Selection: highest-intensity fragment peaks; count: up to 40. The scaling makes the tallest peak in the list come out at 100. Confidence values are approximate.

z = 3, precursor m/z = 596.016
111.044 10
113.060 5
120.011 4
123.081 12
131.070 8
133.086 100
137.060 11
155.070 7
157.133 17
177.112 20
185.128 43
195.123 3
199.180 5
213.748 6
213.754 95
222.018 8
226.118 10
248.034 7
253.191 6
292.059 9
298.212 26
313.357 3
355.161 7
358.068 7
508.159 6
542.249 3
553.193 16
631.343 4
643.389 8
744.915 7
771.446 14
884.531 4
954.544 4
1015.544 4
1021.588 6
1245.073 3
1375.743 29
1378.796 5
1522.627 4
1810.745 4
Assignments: b2 185.128, y12 1375.743, b3 298.212, a2 157.133, y7 771.446, y6 643.389, internal PQE 355.161, y13++ 744.915, y9 1021.588, y8 884.531
ID: LALLPQEHLQALGNLR
Certainty: 90%
Alternatives: none
Explained intensity: 29%
Backbone bonds with an ion: 7 of 15
Protein match: Uncharacterized protein sll1526 (sll1526, P74360)
Location: 302-317
Neutral mass: 1785.026 Da

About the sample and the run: This sample is of Synechocystis sp. PCC 6803 origin. Enzymatic digestion was performed using trypsin. Data were collected on Q Exactive HF. Note that fragments of known charge are reported as if singly charged.